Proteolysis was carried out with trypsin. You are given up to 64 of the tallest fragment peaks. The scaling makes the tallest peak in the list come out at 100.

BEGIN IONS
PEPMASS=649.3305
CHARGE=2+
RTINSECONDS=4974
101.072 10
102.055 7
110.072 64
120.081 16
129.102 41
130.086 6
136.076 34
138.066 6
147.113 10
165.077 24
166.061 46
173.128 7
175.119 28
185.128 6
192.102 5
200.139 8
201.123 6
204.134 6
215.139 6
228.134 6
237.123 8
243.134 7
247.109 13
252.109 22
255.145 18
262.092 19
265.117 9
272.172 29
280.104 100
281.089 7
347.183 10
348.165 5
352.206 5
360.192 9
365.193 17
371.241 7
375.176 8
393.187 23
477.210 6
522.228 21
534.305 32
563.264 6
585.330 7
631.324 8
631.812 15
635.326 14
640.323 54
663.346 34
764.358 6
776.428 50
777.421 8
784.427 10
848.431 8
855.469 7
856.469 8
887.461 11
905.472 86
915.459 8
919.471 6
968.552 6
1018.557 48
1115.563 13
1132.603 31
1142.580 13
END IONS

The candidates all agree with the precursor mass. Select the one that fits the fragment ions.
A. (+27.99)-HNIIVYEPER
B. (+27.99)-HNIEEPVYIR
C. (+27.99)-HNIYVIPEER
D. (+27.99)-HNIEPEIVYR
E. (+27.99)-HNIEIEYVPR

Choose E, (+27.99)-HNIEIEYVPR.

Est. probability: 90%
Ion assignments:
- y1, 175.119
- y2, 272.172
- y3, 371.241
- y4, 534.305
- y5, 663.346
- y6, 776.428
- y7, 905.472
- y8, 1018.557
- y9, 1132.603
- b1, 166.061
- b2, 280.104
- b3, 393.187
- b4, 522.228
- b6, 764.358
- y2-NH3, 255.145
- y7-H2O, 887.461
- y9-NH3, 1115.563
- b2-H2O, 262.092
- b3-H2O, 375.176
- a1, 138.066
- a2, 252.109
- a3, 365.193
- precursor-H2O++, 640.323
- internal-NI-CO, 200.139
- internal-IE-CO, 215.139
- internal-NI, 228.134
- internal-IE, 243.134
- internal-YVP, 360.192
- imm(E), 102.055
- imm(H), 110.072
- imm(Y), 136.076